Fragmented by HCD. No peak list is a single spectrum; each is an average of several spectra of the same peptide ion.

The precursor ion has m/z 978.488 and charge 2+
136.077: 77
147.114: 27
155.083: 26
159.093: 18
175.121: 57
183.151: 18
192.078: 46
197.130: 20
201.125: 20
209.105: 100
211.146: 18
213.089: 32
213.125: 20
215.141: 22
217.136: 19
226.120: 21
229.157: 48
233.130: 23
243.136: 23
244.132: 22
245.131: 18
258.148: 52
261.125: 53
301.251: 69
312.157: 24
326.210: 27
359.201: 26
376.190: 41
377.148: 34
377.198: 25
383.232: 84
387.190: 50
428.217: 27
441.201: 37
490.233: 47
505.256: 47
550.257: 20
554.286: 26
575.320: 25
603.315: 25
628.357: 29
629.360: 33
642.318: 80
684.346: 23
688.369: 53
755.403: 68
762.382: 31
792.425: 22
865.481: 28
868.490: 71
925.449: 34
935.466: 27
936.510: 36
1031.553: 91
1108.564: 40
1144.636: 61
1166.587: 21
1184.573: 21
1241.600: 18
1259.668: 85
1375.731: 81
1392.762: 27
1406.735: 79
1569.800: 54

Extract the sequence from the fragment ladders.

Precursor (2+) at m/z 978.488: neutral mass 1954.961 Da.

y-ion ladder, read starting at the C-terminus, from H2O plus a proton (19.018):
y1 175.121: +156.103 = R
y3 377.198: +202.077 = a gap (could be A + M, or C + V, or D + S, or T + T, in either order)
y4 505.256: +128.058 = Q
y5 642.318: +137.062 = H
y6 755.403: +113.085 = L/I
y7 868.490: +113.087 = L/I
y8 1031.553: +163.063 = Y
y9 1144.636: +113.083 = L/I
y10 1259.668: +115.032 = D
y11 1406.735: +147.067 = F
y12 1569.800: +163.065 = Y
Taking the last y ion from MH+ leaves 386.17 = an unassigned stretch

b series from the N-terminal end, starting value H+ (1.007):
b? 258.148: +257.141 = a gap (could be E + K, or R + T, in either order)
b? 387.190: +129.042 = E
b? 550.257: +163.067 = Y

Reading, N- to C-terminus: [257.141]EYFDLYLLHQ[202.077]R (unresolved stretches are given as masses). L is written for L/I.

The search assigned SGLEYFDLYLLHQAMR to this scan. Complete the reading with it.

- SGL: calculated 257.138, observed 257.141
- AM: calculated 202.078, observed 202.077
Calculated mass 1954.961 Da; observed 1954.961 Da.

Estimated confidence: 0.99
Assignments: 1031.553 = y8 | 1259.668 = y10 | 642.318 = y5 | 1406.735 = y11 | 136.077 = imm Y | 868.490 = y7 | 755.403 = y6 | 1144.636 = y9 | 175.121 = y1 | 1569.800 = y12 | 258.148 = b3 | 387.190 = b4 | 505.256 = y4 | 376.190 = int FDL | 359.201 = a4 | 377.198 = y3 | 550.257 = b5